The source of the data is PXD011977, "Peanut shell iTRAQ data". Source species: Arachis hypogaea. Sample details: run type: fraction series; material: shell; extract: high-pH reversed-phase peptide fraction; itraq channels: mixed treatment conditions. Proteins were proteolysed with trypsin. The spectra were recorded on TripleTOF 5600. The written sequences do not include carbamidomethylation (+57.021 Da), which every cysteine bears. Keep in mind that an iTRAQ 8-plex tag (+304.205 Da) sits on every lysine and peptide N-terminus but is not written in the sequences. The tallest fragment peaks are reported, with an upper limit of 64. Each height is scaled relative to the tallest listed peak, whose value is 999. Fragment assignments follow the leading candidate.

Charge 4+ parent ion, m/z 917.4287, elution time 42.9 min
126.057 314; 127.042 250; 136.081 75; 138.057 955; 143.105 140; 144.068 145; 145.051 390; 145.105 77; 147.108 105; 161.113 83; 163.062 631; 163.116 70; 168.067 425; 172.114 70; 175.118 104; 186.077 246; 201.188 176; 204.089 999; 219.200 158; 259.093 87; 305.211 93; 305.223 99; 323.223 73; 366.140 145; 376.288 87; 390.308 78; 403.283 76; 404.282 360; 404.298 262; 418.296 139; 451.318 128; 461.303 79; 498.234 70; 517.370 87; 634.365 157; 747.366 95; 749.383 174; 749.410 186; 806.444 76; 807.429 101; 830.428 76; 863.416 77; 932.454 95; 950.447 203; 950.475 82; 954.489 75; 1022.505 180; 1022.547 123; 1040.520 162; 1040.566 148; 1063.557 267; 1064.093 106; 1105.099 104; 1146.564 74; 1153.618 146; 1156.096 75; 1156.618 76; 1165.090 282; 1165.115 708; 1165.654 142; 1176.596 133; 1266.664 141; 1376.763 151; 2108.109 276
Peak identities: 175.118 (y1 +R), 747.366 (y7), 404.282 (b1 +V), 634.365 (b3 +TE), 749.410 (b4 +D), 1040.520 (b7 +GFS), 1153.618 (b8 +L), 1266.664 (b9 +L), 1156.618 (y11-NH3), 1022.505 (b7-H2O), 376.288 (a1), 138.057 (oxonium HexNAc fragment), 168.067 (oxonium HexNAc-2H2O), 186.077 (oxonium HexNAc-H2O), 204.089 (oxonium HexNAc), 366.140 (oxonium HexHexNAc), 1063.557 (Y0^2), 1165.115 (Y1^2), 305.211 (cleaved tag)
Sequence: VTEDGFSLLLSQVN[Glycan:HexNAc2Hex7]GSR (probable)
PTMs: an N-glycan of composition HexNAc2Hex7 on N14
Mass error: +6.8 ppm
Precursor neutral mass: 3665.686 Da
Order taken from the database: T2-E3, G5-S7, S11-S16